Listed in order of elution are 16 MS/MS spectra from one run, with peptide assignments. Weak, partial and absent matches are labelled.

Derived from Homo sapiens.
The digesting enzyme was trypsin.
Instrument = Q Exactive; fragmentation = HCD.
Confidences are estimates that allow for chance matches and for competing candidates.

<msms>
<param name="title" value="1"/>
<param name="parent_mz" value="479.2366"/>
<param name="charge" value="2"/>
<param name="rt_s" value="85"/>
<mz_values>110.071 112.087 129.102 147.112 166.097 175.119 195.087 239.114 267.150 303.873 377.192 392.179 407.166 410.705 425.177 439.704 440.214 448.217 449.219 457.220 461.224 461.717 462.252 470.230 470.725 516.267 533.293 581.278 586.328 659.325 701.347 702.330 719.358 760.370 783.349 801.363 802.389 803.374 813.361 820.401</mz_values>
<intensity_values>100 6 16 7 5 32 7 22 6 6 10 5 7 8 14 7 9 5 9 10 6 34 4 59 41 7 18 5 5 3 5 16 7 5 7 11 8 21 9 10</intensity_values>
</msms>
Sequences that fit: {"HTADRW[+15.9949]R": 0.90}
Fragment matches:
imm H	110.071
imm R-NH3	112.087
y(1)	175.119
b(2)	239.114
y(2)	377.192
b(6) 2+	392.179
b(4)-H2O	407.166
y(6) 2+	410.705
b(4)	425.177
prec-H2O 2+	470.230
prec-NH3 2+	470.725
y(3)-NH3	516.267
y(3)	533.293
b(5)	581.278
y(5)-H2O	701.347
y(5)-NH3	702.330
y(5)	719.358
b(6)	783.349
y(6)-H2O	802.389
y(6)-NH3	803.374
y(6)	820.401

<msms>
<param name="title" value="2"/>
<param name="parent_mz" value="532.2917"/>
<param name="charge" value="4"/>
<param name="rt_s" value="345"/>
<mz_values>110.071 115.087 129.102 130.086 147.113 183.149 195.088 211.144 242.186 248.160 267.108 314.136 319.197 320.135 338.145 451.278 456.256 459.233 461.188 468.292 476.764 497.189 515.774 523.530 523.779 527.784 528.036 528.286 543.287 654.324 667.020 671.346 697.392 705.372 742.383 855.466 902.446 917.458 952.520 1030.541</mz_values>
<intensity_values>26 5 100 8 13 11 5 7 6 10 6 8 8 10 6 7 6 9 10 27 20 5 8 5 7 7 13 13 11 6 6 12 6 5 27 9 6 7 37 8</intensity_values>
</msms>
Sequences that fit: none found

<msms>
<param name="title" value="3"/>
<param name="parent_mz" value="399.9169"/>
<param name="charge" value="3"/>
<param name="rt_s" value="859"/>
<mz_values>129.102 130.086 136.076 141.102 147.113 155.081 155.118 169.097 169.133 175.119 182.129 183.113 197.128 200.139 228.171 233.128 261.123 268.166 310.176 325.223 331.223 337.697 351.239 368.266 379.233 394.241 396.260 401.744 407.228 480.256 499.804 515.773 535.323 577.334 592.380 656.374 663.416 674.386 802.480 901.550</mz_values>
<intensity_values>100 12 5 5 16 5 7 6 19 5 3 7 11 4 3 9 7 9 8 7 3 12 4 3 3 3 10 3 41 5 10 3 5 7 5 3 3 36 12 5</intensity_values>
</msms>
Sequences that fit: {"KAPVKPGIPYK": 0.99}
Fragment matches:
y(1)-H2O	129.102
y(1)-NH3	130.086
imm Y	136.076
AP-CO internal	141.102
y(1)	147.113
PG internal	155.081
AP internal	169.097
PV-CO internal	169.133
b(2)-H2O	182.129
b(2)-NH3	183.113
PV internal	197.128
b(2)	200.139
VK internal	228.171
PY-CO internal	233.128
PY internal	261.123
APV internal	268.166
y(2)	310.176
PVK internal	325.223
y(6) 2+	337.697
a(4)	368.266
b(4)-NH3	379.233
prec-NH3 3+	394.241
b(4)	396.260
y(7) 2+	401.744
y(3)	407.228
y(9) 2+	499.804
y(10) 2+	535.323
y(5)	577.334
PVKPGI internal	592.380
y(6)	674.386
y(7)	802.480
y(8)	901.550

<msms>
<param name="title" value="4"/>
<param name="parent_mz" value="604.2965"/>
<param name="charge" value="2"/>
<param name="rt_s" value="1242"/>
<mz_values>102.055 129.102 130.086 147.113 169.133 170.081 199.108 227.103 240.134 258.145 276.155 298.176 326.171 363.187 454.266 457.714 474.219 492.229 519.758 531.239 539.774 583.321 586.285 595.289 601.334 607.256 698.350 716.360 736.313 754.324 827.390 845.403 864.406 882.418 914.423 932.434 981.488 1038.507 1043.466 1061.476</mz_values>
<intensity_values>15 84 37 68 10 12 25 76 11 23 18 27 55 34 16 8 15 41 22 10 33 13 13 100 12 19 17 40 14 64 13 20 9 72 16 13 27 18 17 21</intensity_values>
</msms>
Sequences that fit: {"KQ[+0.9840]QKSDSEEK": 0.65, "KQQ[+0.9840]KSDSEEK": 0.25}
Fragment matches (top candidate):
imm E	102.055
y(1)-H2O	129.102
y(1)-NH3	130.086
y(1)	147.113
b(2)-H2O	240.134
b(2)	258.145
y(2)	276.155
b(8)-H2O 2+	457.714
y(4)-H2O	474.219
y(4)	492.229
b(9) 2+	531.239
b(5)-H2O	583.321
prec-H2O 2+	595.289
b(5)	601.334
y(5)	607.256
b(6)-H2O	698.350
b(6)	716.360
b(8)-H2O	914.423
b(8)	932.434
b(9)-H2O	1043.466
b(9)	1061.476

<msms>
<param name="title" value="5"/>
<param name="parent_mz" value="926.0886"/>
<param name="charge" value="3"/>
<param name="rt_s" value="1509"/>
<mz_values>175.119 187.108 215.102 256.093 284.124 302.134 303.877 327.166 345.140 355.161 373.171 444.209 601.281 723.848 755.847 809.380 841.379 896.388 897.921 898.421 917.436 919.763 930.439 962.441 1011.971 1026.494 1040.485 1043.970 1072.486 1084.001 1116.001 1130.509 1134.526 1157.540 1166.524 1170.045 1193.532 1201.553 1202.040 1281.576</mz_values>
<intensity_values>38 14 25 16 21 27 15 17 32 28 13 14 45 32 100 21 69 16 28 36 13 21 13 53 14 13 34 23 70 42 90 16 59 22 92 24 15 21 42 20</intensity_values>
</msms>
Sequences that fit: {"VDSAATSGYEIGNPPDYRGQSC[+57.0215]M[+15.9949]KR picked at isotope +1": 0.98}
Fragment matches:
y(1)	175.119
a(2)	187.108
b(2)	215.102
b(3)-H2O	284.124
b(3)	302.134
DSAA internal	345.140
b(4)-H2O	355.161
b(4)	373.171
b(5)	444.209
y(9) 2+	601.281
y(12)-CH4SO 2+	723.848
y(12) 2+	755.847
y(14)-CH4SO 2+	809.380
y(14) 2+	841.379
y(15) 2+	897.921
y(15) 2+ iso1	898.421
y(16)-CH4SO 2+	930.439
y(16) 2+	962.441
y(17)-CH4SO 2+	1011.971
y(18)-CH4SO 2+	1040.485
y(17) 2+	1043.970
y(18) 2+	1072.486
y(19)-CH4SO 2+	1084.001
y(19) 2+	1116.001
y(20)-CH4SO 2+	1134.526
y(20) 2+	1166.524
y(21)-CH4SO 2+	1170.045
y(21)-NH3 2+	1193.532
y(9)	1201.553
y(21) 2+	1202.040

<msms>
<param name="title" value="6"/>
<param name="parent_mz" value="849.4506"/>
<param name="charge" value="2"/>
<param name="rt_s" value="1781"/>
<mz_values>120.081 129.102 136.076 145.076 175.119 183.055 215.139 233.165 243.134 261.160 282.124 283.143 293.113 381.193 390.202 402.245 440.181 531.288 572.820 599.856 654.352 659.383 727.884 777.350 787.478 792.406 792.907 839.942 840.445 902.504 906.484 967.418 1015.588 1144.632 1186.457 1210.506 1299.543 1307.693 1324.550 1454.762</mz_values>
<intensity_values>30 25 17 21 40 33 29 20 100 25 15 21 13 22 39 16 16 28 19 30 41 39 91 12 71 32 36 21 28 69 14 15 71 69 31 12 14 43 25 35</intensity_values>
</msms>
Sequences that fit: {"IEFYELDKKENIR picked at isotope +1": 0.99}
Fragment matches:
imm F	120.081
imm Y	136.076
y(1)	175.119
a(2)	215.139
b(2)	243.134
YE internal	293.113
b(3)	390.202
y(3)	402.245
EFY internal	440.181
y(4)	531.288
y(9) 2+	572.820
y(10) 2+	654.352
y(5)	659.383
y(11) 2+	727.884
y(6)	787.478
y(12) 2+	792.406
y(12) 2+ iso1	792.907
prec-H2O 2+	839.942
prec-H2O 2+ iso1	840.445
y(7)	902.504
y(8)	1015.588
y(9)	1144.632
y(10)	1307.693
y(11)	1454.762

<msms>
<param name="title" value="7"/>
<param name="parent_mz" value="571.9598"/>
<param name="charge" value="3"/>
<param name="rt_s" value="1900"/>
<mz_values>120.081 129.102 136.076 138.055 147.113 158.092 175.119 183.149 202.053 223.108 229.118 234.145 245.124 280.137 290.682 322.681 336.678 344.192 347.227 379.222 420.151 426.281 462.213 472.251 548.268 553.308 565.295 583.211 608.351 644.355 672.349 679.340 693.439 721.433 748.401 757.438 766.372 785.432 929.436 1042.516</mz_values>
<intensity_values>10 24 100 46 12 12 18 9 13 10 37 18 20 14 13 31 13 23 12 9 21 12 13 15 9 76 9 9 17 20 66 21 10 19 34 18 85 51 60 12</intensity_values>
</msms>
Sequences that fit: {"AM[+15.9949]SRPILYSNW[+31.9898]LSK": 0.90}
Fragment matches:
y(1)-H2O	129.102
imm Y	136.076
y(1)	147.113
y(2)	234.145
b(5) 2+	280.137
b(6) 2+	336.678
y(3)	347.227
SNW[+31.9898] internal	420.151
b(4)	462.213
y(4)-NH3	548.268
y(4)	565.295
YSNW[+31.9898] internal	583.211
b(6)-CH4SO	608.351
a(6)	644.355
b(6)	672.349
y(5)	679.340
b(7)-CH4SO	721.433
y(12) 2+	748.401
a(7)	757.438
y(6)	766.372
b(7)	785.432
y(7)	929.436
y(8)	1042.516

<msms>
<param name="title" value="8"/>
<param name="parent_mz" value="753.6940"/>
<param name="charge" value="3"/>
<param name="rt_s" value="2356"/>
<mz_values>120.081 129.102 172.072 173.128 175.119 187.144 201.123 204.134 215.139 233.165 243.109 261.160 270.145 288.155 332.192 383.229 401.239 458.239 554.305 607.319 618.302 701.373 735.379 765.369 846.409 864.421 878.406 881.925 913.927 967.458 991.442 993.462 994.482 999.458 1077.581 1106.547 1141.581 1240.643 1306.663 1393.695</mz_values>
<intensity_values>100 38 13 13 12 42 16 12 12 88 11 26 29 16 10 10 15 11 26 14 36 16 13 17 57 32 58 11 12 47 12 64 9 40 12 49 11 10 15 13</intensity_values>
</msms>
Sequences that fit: {"FLGNAPC[+57.0215]GHYTFKFPQAM[+15.9949]R picked at isotope +1": 0.85}
Fragment matches:
imm F	120.081
y(1)	175.119
a(2)	233.165
GNA internal	243.109
b(2)	261.160
y(5)-CH4SO	554.305
y(5)	618.302
y(6)-CH4SO	701.373
y(6)	765.369
y(14)-CH4SO 2+	846.409
y(14) 2+	878.406
y(15)-CH4SO 2+	881.925
y(15) 2+	913.927
y(17)-CH4SO 2+	967.458
y(17) 2+	999.458
y(9)-CH4SO	1077.581
y(9)	1141.581
y(10)-CH4SO	1240.643

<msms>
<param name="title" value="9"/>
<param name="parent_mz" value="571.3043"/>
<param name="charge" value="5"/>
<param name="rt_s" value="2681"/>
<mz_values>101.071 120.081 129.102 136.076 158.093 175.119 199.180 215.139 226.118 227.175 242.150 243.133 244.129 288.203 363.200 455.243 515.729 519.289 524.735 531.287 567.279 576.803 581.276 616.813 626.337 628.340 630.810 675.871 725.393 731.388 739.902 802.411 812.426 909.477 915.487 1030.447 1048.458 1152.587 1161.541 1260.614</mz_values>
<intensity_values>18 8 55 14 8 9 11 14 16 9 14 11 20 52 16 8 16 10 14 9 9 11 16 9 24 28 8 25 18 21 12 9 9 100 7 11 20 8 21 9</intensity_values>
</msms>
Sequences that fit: {"IENM[+15.9949]EDKATLVLQVVDKPSPPQDLR picked at isotope +1": 0.99}
Fragment matches:
imm Q	101.071
y(1)-NH3	158.093
y(1)	175.119
a(2)	215.139
PQ internal	226.118
LQ internal	242.150
b(2)	243.133
DK internal	244.129
y(2)	288.203
y(6) 2+	363.200
y(8) 2+	455.243
b(9)-H2O 2+	515.729
y(9) 2+	519.289
b(9) 2+	524.735
y(4)	531.287
y(10) 2+	576.803
b(10) 2+	581.276
y(11) 2+	626.337
y(5)	628.340
b(11) 2+	630.810
y(12) 2+	675.871
y(6)	725.393
y(13)-NH3 2+	731.388
y(13) 2+	739.902
y(7)	812.426
y(8)	909.477
b(9)-H2O	1030.447
b(9)	1048.458
b(10)	1161.541
b(11)	1260.614

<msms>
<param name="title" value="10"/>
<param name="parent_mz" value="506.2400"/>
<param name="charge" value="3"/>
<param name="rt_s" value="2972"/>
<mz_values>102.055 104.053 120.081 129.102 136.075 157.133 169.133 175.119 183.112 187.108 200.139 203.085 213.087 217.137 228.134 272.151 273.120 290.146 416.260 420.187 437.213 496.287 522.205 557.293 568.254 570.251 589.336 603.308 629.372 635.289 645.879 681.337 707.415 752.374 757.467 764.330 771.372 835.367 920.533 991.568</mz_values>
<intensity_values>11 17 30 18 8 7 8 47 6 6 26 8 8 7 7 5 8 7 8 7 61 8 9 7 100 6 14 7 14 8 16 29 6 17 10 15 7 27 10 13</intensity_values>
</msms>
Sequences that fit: {"MM[+15.9949]KDLEALMFDR picked at isotope +1": 0.50, "M[+15.9949]MKDLEALMFDR picked at isotope +1": 0.50}
Fragment matches (top candidate):
imm E	102.055
imm M	104.053
imm F	120.081
y(1)	175.119
y(2)-NH3	273.120
y(2)	290.146
y(3)-NH3	420.187
y(3)	437.213
b(4)	522.205
y(4)	568.254
b(5)	635.289
y(5)	681.337
y(6)	752.374
b(6)	764.330
b(7)-CH4SO	771.372
b(7)	835.367

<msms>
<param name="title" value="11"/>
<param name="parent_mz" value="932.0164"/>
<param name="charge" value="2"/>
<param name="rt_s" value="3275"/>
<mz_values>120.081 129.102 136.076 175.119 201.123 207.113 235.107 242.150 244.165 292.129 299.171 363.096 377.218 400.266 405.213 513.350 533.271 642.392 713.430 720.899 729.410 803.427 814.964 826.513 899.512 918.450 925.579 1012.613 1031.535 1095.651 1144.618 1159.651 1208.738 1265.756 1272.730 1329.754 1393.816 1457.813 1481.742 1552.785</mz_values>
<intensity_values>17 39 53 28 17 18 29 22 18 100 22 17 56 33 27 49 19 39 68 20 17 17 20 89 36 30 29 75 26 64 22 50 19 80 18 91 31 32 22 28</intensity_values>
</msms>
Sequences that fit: {"YAGLQGLM[+15.9949]SVLAEIRPK picked at isotope +1": 0.99}
Fragment matches:
y(1)-H2O	129.102
imm Y	136.076
a(2)	207.113
b(2)	235.107
LQ internal	242.150
y(2)	244.165
b(3)	292.129
GLQ internal	299.171
a(4)	377.218
y(3)	400.266
b(4)	405.213
y(4)	513.350
b(5)	533.271
y(5)	642.392
y(6)	713.430
y(13)-NH3 2+	720.899
y(13) 2+	729.410
y(7)	826.513
prec-CH4SO 2+	899.512
y(8)	925.579
y(9)	1012.613
y(10)-CH4SO	1095.651
y(10)	1159.651
y(11)-CH4SO	1208.738
y(12)-CH4SO	1265.756
y(11)	1272.730
y(12)	1329.754
y(13)-CH4SO	1393.816
y(13)	1457.813

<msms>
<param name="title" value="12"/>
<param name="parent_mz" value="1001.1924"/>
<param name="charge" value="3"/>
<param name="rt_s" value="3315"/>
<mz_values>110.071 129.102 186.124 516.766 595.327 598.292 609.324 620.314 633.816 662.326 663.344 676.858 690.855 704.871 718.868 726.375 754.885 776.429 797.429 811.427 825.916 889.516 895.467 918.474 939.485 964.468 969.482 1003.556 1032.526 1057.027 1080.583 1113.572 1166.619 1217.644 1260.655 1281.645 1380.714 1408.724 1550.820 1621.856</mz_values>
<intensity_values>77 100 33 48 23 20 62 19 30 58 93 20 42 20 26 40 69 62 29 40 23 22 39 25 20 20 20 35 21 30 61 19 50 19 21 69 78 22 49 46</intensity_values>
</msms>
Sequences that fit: {"GKPEAHFSLIHYAGIVDYNIIGW[+31.9898]LQK": 0.85}
Fragment matches:
imm H	110.071
y(1)-H2O	129.102
b(2)	186.124
b(11) 2+	609.324
b(6)	620.314
y(5)	663.344
b(12) 2+	690.855
b(13) 2+	726.375
b(14) 2+	754.885
y(6)	776.429
b(15) 2+	811.427
y(7)	889.516
b(17) 2+	918.474
y(24) 3+	939.485
y(8)	1003.556
b(19) 2+	1057.027
b(10)	1080.583
b(20) 2+	1113.572
y(9)	1166.619
b(11)	1217.644
y(10)	1281.645
b(12)	1380.714
y(24) 2+	1408.724
y(13)	1550.820
b(15)	1621.856

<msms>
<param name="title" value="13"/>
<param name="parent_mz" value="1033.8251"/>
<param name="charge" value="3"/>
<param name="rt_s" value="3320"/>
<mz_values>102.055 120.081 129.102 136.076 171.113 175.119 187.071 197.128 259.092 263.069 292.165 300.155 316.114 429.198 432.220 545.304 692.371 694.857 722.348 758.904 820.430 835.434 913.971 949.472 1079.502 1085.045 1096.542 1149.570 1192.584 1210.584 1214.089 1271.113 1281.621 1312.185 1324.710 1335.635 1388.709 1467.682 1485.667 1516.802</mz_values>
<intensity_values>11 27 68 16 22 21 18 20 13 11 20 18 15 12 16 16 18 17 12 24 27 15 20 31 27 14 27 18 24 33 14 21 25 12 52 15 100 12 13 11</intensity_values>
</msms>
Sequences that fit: {"IGEEENEEDQVFYKPVIEDLSM[+15.9949]ELAR picked at isotope +1": 0.99}
Fragment matches:
imm E	102.055
imm F	120.081
imm Y	136.076
b(2)	171.113
y(1)	175.119
GE internal	187.071
PV internal	197.128
EE internal	259.092
YK internal	292.165
b(3)	300.155
GEE internal	316.114
b(4)	429.198
y(12) 2+	694.857
y(6)	722.348
y(13) 2+	758.904
y(7)	835.434
y(15) 2+	913.971
y(9)	1079.502
y(18) 2+	1085.045
y(19) 2+	1149.570
y(10)	1192.584
y(20) 2+	1214.089
y(21) 2+	1271.113
y(12)-CH4SO	1324.710
y(22) 2+	1335.635
y(12)	1388.709
y(13)	1516.802

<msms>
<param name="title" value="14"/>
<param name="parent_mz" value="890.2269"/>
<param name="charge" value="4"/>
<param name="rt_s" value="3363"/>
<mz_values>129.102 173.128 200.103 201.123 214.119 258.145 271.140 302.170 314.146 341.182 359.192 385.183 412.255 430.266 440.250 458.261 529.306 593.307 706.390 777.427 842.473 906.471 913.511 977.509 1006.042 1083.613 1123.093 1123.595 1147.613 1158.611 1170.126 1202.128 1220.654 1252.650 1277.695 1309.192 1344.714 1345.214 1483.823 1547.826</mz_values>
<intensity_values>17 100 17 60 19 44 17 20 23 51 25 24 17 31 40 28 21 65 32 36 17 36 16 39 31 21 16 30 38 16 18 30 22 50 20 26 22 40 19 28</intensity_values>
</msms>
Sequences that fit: {"SLTGVVNAQALTSAFSPHTKPW[+3.9949]IGLAEALGTLM[+15.9949]R": 0.85}
Fragment matches:
a(2)	173.128
AQ internal	200.103
b(2)	201.123
VN internal	214.119
TGV internal	258.145
AQA internal	271.140
b(3)	302.170
NAQ internal	314.146
b(4)-H2O	341.182
b(4)	359.192
NAQA internal	385.183
a(5)	430.266
b(5)-H2O	440.250
b(5)	458.261
y(5)-CH4SO	529.306
y(5)	593.307
y(6)	706.390
y(7)	777.427
y(8)-CH4SO	842.473
y(8)	906.471
y(9)-CH4SO	913.511
y(9)	977.509
b(20) 2+	1006.042
y(11)-CH4SO	1083.613
y(20) 2+	1123.093
y(20) 2+ iso1	1123.595
y(11)	1147.613
y(21) 2+	1158.611
y(22)-CH4SO 2+	1170.126
y(22) 2+	1202.128
y(23)-CH4SO 2+	1220.654
y(23) 2+	1252.650
y(24) 2+	1309.192
y(25) 2+	1344.714
y(25) 2+ iso1	1345.214
y(14)-CH4SO	1483.823

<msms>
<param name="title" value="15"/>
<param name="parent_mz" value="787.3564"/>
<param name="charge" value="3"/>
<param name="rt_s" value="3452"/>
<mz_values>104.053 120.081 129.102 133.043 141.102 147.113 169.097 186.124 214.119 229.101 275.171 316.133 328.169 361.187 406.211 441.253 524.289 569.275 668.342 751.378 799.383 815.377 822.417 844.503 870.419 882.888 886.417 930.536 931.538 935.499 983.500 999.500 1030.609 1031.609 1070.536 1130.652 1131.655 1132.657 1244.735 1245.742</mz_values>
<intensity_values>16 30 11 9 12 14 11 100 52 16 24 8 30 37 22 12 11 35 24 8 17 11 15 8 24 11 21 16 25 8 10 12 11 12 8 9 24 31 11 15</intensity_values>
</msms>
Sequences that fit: {"NVFFSPMSMSC[+57.0215]ALAM[+15.9949]VYMGAK picked at isotope +2": 0.85, "NVFFSPMSM[+15.9949]SC[+57.0215]ALAMVYMGAK picked at isotope +2": 0.10, "NVFFSPM[+15.9949]SMSC[+57.0215]ALAMVYMGAK picked at isotope +2": 0.05}
Fragment matches (top candidate):
imm M	104.053
imm F	120.081
y(1)-H2O	129.102
imm C(cam)	133.043
y(1)	147.113
a(2)	186.124
b(2)	214.119
PM internal	229.101
y(3)	275.171
SPM internal	316.133
b(3)	361.187
y(4)	406.211
y(5)	569.275
y(6)	668.342
y(7)-CH4SO	751.378
y(7)	815.377
y(8)-CH4SO	822.417
y(8)	886.417
y(9)-CH4SO	935.499
y(9)	999.500
y(10)	1070.536

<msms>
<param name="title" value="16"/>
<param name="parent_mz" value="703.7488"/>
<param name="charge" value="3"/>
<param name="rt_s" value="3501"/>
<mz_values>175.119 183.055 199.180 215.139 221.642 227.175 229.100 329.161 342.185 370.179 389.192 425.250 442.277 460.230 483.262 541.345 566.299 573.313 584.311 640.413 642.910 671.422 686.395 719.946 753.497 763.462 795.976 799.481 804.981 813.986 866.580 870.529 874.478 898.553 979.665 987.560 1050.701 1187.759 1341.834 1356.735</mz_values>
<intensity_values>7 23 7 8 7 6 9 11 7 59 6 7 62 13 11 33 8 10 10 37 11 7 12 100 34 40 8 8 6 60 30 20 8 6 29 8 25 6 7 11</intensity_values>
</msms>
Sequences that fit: {"C[+39.9949]ILLTSPGPHALLLVVPLGR": 0.70}
Fragment matches:
y(1)	175.119
IL-CO internal	199.180
LT internal	215.139
y(4) 2+	221.642
IL internal	227.175
a(2)	229.100
a(3)	342.185
b(3)	370.179
PGPH internal	389.192
y(4)-NH3	425.250
y(4)	442.277
PGPHA internal	460.230
b(4)	483.262
y(5)	541.345
b(5)-H2O	566.299
PGPHAL internal	573.313
b(5)	584.311
y(6)	640.413
y(12) 2+	642.910
y(13) 2+	671.422
y(14) 2+	719.946
y(7)	753.497
y(15) 2+	763.462
y(16)-H2O 2+	804.981
y(16) 2+	813.986
y(8)	866.580
y(17) 2+	870.529
y(9)	979.665
y(10)	1050.701
y(11)	1187.759
y(13)	1341.834
b(13)	1356.735